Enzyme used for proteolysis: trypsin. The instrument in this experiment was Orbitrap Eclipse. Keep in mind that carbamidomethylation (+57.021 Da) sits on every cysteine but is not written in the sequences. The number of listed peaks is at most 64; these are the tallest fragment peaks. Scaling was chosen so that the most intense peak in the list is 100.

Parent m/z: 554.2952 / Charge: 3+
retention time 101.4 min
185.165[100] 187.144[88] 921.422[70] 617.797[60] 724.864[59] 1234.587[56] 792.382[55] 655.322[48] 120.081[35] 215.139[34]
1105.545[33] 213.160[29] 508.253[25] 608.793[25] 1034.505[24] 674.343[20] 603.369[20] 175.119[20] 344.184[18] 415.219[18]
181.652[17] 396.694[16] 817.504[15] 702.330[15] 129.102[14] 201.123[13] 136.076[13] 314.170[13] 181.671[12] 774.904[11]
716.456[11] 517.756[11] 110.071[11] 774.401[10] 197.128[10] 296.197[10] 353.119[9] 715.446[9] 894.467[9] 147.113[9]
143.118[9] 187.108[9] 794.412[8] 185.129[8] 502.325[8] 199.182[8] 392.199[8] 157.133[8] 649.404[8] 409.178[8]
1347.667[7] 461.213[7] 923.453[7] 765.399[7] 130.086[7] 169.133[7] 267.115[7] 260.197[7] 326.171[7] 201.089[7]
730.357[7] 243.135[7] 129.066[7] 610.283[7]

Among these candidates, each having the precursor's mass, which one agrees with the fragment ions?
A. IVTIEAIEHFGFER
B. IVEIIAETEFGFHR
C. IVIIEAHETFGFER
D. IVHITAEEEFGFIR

A, sequence IVTIEAIEHFGFER.

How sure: 99%
Ions assigned: a_2 at 185.165, int TI-CO at 187.144, y_7 at 921.422, y_10++ at 617.797, y_12++ at 724.864, y_10 at 1234.587, y_6 at 792.382, y_5 at 655.322, immonium F at 120.081, int TI at 215.139, y_9 at 1105.545, b_2 at 213.160, y_4 at 508.253, y_10-H2O++ at 608.793, y_8 at 1034.505, y_11++ at 674.343, y_1 at 175.119, int TIE at 344.184, int TIEA at 415.219, y_6++ at 396.694, int VT at 201.123, int IEA at 314.170, y_13++ isotope at 774.904, y_8++ at 517.756, immonium H at 110.071, y_13++ at 774.401, int TI-H2O at 197.128, b_3-H2O at 296.197, int AI at 185.129, int AI-CO at 157.133, y_11 at 1347.667, y_7++ at 461.213, y_13-H2O++ at 765.399, int TIE-H2O at 326.171, int EA at 201.089, int IE at 243.135